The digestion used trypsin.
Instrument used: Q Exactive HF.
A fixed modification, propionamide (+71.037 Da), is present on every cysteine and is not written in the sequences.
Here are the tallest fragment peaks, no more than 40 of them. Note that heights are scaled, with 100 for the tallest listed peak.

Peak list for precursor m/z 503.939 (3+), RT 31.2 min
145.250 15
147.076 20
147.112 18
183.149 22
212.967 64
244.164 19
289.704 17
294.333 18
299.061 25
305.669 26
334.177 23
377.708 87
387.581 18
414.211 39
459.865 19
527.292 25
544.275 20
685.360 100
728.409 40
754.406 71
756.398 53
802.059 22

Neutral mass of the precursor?
1508.795 Da, found by subtracting 1.00728 from the m/z and multiplying the difference by 3.

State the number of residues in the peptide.
Peptide length = 15 residues.

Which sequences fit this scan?
1. RGEALTGAPLDNAPK [secure]

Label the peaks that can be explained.
147.112 is y1, 244.164 is y2, 305.669 is b6-H2O²⁺, 334.177 is b7-H2O²⁺, 377.708 is y7²⁺, 414.211 is b4, 527.292 is b5, 544.275 is y5, 685.360 is b7, 754.406 is y7, 756.398 is b8

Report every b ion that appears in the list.
b4, b5, b7 and b8.

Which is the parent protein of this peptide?
Large ribosomal subunit protein bL12m (MRPL12, Q7YR75), residues 44 to 58.